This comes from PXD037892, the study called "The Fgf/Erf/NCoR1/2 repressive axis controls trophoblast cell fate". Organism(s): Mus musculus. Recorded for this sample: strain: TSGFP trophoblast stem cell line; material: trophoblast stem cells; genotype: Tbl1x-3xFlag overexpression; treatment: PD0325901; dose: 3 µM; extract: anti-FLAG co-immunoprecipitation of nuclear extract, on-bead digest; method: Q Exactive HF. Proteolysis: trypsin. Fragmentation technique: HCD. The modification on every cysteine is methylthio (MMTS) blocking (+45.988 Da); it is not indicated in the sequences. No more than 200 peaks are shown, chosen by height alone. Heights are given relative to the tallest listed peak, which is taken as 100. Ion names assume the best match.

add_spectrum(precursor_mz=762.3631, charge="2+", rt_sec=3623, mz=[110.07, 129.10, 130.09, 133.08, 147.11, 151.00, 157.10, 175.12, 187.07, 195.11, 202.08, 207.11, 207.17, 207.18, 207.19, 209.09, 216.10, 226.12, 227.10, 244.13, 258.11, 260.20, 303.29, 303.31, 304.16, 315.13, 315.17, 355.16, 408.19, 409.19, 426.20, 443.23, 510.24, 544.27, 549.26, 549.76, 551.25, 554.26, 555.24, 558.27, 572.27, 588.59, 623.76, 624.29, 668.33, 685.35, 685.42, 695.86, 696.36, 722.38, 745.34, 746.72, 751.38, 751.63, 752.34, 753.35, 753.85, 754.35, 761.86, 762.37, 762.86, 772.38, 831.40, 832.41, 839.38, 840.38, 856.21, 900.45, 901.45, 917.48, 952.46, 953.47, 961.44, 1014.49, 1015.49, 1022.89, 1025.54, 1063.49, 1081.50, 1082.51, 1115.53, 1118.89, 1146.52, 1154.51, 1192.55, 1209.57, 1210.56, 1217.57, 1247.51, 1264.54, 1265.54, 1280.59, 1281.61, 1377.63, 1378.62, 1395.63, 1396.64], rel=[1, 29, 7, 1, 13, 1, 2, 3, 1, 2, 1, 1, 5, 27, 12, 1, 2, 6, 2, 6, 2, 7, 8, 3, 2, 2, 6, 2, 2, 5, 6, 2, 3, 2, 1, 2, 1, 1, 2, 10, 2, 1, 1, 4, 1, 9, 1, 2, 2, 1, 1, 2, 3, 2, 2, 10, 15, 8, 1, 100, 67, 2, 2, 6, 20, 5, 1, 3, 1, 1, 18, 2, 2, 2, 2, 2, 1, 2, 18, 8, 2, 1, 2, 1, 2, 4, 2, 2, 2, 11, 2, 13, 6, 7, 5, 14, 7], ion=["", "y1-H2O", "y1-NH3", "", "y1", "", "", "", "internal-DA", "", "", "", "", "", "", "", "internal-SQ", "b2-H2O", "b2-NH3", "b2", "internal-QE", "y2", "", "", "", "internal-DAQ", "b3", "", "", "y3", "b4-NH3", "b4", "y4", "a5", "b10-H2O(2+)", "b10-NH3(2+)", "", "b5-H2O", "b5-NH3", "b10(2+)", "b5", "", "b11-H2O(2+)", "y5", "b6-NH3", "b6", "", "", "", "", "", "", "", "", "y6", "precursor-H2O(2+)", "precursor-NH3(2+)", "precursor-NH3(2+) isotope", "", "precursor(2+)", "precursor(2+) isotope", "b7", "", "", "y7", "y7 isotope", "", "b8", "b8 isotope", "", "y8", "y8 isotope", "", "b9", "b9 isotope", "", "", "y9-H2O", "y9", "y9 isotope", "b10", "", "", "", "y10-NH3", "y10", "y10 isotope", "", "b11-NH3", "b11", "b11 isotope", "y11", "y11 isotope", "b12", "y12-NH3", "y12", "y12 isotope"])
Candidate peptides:
1. KDAQELSQNTCIK (99%)
Modifications: only the fixed ones; Calculated monoisotopic mass: 1522.7120 Da; Mass error: -0.2 ppm; Intensity explained: 81%; Cleavages seen: 12 of 12; Source protein: Nucleolar RNA helicase 2 (Ddx21, Q9JIK5); Organism: Mus musculus; Residues the ladder does not order: none